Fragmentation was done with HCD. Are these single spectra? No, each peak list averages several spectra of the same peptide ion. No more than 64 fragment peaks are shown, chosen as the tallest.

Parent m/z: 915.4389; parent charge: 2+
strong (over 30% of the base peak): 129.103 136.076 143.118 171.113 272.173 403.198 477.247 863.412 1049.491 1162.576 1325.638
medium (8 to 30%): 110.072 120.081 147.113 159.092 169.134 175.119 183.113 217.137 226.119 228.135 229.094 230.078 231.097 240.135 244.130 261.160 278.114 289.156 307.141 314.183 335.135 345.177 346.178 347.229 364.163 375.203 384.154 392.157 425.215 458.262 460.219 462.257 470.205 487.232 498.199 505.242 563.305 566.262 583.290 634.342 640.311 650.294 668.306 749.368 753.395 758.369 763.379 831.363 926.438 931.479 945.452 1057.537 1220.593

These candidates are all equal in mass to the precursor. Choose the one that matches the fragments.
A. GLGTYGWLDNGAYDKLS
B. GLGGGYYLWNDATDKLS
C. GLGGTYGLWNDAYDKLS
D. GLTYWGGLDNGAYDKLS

Result: B, GLGGGYYLWNDATDKLS. The counts of b and y ions that match are 5 for A, 13 for B, 4 for C and 4 for D.

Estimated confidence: confident, 99%
Fragment matches:
ion	m/z
y3 +KLS	347.229
y4 +D	462.257
y5 +T	563.305
y6 +A	634.342
y7 +D	749.368
y8 +N	863.412
y9 +W	1049.491
y10 +L	1162.576
y11 +Y	1325.638
b2 +GL	171.113
b3 +G	228.135
b6 +GGY	505.242
b7 +Y	668.306
b6-H2O	487.232
b7-H2O	650.294
b8-H2O	763.379
a2	143.118
a6	477.247
a7	640.311
internal GGY	278.114
internal GGGY	335.135
internal TDK	345.177
internal GYY	384.154
internal TDKL	458.262
immonium Y	136.076
immonium W	159.092